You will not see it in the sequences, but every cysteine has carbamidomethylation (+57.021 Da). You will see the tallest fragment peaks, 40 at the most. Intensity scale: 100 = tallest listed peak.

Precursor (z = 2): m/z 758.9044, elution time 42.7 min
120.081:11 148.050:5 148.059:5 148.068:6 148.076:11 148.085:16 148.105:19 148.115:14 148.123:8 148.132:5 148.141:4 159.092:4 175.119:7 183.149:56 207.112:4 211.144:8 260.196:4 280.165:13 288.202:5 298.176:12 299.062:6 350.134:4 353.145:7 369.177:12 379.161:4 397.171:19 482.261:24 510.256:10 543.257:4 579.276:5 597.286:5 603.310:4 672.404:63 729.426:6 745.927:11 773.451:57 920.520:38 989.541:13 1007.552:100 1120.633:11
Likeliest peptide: (-17.03)-QSTPISFTPTSVLR
Confidence in the match: 99%
Alternative assignments: none
Molecular formula: C68H109N17O22
Error: +0.6 ppm
Bond coverage: 7 of 13
Residues whose order the peaks leave open: Q1-P4, P9-V12
Assigned peaks: 175.119 y1 +R; 288.202 y2 +L; 672.404 y6; 773.451 y7 +T; 920.520 y8 +F; 1007.552 y9 +S; 1120.633 y10 +I; 397.171 b4; 510.256 b5 +I; 597.286 b6 +S; 989.541 y9-H2O; 379.161 b4-H2O; 579.276 b6-H2O; 369.177 a4; 482.261 a5; 183.149 PI-CO internal; 211.144 PI internal; 280.165 PIS-H2O internal; 298.176 PIS internal; 120.081 imm(F)

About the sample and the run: Enzyme used for proteolysis: trypsin. MS/MS acquired on Orbitrap Fusion.